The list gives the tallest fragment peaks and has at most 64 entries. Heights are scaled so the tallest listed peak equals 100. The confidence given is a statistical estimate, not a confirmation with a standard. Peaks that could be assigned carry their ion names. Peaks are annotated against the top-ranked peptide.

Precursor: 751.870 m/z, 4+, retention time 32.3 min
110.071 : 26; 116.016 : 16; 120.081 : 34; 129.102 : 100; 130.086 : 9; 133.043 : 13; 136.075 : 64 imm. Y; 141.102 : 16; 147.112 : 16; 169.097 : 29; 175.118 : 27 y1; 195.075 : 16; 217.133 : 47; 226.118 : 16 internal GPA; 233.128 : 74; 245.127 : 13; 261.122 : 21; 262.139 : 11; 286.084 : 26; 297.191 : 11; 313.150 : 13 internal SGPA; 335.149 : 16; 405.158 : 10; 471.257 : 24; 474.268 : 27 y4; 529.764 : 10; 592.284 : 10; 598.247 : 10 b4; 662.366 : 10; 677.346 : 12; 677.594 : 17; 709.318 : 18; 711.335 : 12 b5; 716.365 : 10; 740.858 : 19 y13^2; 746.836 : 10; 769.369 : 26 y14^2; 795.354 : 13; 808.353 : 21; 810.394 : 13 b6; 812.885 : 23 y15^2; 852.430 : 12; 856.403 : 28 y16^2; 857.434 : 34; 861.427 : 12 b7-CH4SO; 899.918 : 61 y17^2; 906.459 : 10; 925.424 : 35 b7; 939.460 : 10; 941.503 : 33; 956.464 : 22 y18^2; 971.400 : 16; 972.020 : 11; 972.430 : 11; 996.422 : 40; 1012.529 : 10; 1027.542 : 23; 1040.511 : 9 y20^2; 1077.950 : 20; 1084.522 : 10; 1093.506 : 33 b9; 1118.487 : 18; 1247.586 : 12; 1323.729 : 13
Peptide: RYMM[+15.9949]IVDPAISSSGPAGSYRPYDEGLR, 0.50; else RYM[+15.9949]MIVDPAISSSGPAGSYRPYDEGLR, 0.40
The peaks do not settle the modification site.
Observed mass: 3003.451 Da

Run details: In terms of species, the sample is from Homo sapiens. Recorded for this sample: material: urine; clinical group: healthy; extract: protein fraction (ultrafiltration retentate, digested); fraction: fraction 7-9; method: LC-MS/MS, Q Exactive. The spectra were recorded with HCD fragmentation.